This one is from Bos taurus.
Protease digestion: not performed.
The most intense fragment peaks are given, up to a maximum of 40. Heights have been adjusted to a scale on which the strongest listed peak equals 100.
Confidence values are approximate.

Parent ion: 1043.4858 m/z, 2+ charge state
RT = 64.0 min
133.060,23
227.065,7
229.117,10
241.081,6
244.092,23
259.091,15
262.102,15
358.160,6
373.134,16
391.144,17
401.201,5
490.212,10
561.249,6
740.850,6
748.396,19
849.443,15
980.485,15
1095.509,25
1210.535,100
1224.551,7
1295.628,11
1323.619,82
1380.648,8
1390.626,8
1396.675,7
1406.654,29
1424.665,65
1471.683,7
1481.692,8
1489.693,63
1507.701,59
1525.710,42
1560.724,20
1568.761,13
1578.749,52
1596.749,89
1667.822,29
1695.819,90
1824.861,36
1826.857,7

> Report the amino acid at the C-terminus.
Asparagine, symbol N.

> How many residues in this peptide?
Number of residues: 18.

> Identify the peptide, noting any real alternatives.
VSERYLTMDDLTTAVEEN, confident, 99%

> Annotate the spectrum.
133.060 = y1 | 229.117 = int. DL | 241.081 = int. EE-H2O | 244.092 = y2-H2O | 259.091 = int. EE | 262.102 = y2 | 358.160 = int. VEE | 373.134 = y3-H2O | 391.144 = y3 | 401.201 = int. TAVE | 490.212 = y4 | 561.249 = y5 | 748.396 = b6 | 849.443 = b7 | 980.485 = b8 | 1095.509 = b9 | 1210.535 = b10 | 1295.628 = a11 | 1323.619 = b11 | 1396.675 = a12 | 1406.654 = b12-H2O | 1424.665 = b12 | 1507.701 = b13-H2O | 1525.710 = b13 | 1568.761 = a14 | 1578.749 = b14-H2O | 1596.749 = b14 | 1667.822 = a15 | 1695.819 = b15 | 1824.861 = b16

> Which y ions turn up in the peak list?
y1, y2, y3, y4 and y5.

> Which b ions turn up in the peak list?
b6, b7, b8, b9, b10, b11, b12, b13, b14, b15 and b16.

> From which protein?
Branched-chain-amino-acid aminotransferase (BCAT1, A0AAA9SX45), residues 376 to 393.